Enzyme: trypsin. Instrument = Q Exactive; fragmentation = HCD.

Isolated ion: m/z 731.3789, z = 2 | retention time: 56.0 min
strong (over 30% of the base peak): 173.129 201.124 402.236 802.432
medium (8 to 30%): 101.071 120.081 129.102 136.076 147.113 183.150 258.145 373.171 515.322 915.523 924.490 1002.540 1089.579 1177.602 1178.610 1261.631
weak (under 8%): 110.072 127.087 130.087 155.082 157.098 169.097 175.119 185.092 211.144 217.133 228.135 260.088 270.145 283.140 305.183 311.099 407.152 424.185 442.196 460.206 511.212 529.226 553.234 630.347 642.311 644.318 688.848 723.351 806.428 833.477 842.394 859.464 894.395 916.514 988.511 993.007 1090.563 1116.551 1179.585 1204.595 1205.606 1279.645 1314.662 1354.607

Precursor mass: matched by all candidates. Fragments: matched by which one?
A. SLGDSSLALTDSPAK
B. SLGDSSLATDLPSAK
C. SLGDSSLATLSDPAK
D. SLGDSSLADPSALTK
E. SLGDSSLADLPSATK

B, that is, SLGDSSLATDLPSAK. Matched b and y ions by option: 12 for A, 15 for B, 12 for C, 11 for D and 11 for E.

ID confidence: 0.99
Fragment ions: y1-H2O at 129.102 | y1-NH3 at 130.087 | y1 at 147.113 | int. PS-CO at 157.098 | a2 at 173.129 | int. LP-CO at 183.150 | int. PS at 185.092 | b2 at 201.124 | int. LP at 211.144 | b3 at 258.145 | int. GDS at 260.088 | y3 at 305.183 | b4 at 373.171 | y4 at 402.236 | b5-H2O at 442.196 | b5 at 460.206 | y5 at 515.322 | b6-H2O at 529.226 | y6 at 630.347 | b7-H2O at 642.311 | y8 at 802.432 | y9 at 915.523 | y10 at 1002.540 | y11 at 1089.579 | y12 at 1204.595 | y12 13C at 1205.606 | y13 at 1261.631